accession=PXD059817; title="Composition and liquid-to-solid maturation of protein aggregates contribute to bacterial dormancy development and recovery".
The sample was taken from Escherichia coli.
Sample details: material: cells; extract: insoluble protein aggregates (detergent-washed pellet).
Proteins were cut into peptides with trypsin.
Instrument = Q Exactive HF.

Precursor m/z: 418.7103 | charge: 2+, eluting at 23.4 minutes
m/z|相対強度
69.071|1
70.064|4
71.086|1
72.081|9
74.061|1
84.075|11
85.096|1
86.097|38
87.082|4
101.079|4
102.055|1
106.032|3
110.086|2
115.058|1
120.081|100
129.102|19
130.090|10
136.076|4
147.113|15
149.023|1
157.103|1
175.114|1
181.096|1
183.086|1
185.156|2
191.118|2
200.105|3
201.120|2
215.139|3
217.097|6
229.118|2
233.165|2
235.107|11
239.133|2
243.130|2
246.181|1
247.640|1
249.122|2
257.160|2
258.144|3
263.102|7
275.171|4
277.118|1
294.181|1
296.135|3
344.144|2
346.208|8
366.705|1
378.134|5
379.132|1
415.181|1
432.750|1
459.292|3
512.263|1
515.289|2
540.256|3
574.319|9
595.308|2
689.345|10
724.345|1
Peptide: FDDIAQK - 0.99
Error: -1.8 ppm | Matched intensity: 68% | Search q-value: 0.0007
What each peak is: F immonium at 120.081, L/I immonium at 86.097, y1-18 at 129.102, y1 at 147.113, a2 at 235.107, y6 at 689.345, y5 at 574.319, y3 at 346.208, b2 at 263.102, y2 at 275.171, y2-17 at 258.144, y4 at 459.292, internal AQ at 200.105, internal DDI at 344.144, y2-18 at 257.160, internal DI at 229.118, internal DDIA at 415.181